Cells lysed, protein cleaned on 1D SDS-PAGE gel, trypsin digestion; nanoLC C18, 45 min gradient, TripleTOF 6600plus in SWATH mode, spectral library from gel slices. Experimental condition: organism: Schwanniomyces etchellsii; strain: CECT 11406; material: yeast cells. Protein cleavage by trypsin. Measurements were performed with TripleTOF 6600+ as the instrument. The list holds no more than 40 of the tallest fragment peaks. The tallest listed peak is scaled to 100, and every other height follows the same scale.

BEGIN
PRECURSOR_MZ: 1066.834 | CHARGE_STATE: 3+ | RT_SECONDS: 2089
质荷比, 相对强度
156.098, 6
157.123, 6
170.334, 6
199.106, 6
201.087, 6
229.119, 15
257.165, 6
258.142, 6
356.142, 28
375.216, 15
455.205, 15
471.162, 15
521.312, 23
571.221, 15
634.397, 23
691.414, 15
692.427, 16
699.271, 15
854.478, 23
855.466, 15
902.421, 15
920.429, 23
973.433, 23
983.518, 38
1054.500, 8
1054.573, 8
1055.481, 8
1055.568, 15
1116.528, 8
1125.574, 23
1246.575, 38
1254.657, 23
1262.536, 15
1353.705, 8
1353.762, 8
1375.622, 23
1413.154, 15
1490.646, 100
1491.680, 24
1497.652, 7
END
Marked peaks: 521.31 (y4) | 634.40 (y5) | 691.41 (y6) | 854.48 (y7) | 983.52 (y8) | 1054.57 (y9) | 1125.57 (y10) | 1254.66 (y11) | 1353.71 (y12) | 229.12 (b2) | 920.43 (b7) | 1246.58 (b10) | 1375.62 (b11) | 1490.65 (b12) | 902.42 (b7-H2O) | 199.11 (internal PT) | 201.09 (internal EA)
Suggested sequence: EVFSWRDPTQEDPEEVEAAEYGLNFIK (secure)
Modified residues: none; Elemental formula: C144H208N34O49; Calculated monoisotopic mass: 3197.4829 Da; Backbone bonds with an ion: 14 of 26; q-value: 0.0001; Precursor neutral mass: 3197.480 Da